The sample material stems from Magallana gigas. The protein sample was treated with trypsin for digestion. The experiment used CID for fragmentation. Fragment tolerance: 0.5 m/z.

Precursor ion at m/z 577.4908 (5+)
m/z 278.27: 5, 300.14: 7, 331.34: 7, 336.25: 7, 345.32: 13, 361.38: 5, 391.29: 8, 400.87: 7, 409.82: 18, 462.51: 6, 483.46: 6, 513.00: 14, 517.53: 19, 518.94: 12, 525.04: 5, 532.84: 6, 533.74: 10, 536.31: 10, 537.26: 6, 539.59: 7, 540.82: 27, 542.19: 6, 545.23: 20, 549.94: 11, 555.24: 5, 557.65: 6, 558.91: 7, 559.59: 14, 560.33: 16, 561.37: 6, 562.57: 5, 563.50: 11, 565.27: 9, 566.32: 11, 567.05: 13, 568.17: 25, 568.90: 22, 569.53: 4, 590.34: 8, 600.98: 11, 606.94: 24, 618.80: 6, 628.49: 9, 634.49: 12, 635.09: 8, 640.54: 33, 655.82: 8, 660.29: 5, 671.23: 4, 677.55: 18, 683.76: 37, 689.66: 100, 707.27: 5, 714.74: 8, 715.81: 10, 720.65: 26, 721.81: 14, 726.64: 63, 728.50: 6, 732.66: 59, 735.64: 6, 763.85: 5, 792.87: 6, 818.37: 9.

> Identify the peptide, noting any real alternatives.
TKTDSGVEFTTTGSHSDKGIISGSLETK [near certain, 99%]

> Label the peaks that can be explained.
  689.66 b7
  732.66 y21³⁺
  559.59 y5-H2O
  345.32 b7²⁺
  634.49 y6
  590.34 b6
  331.34 b3
  707.27 b14²⁺

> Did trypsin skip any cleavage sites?
Yes, 2; the enzyme did not cut after K2 and K18.

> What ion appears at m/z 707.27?
m/z 707.27 corresponds to b14²⁺, i.e. the first 14 residues (TKTDSGVEFTTTGS), charge 2+.

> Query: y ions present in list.
y6 and y21.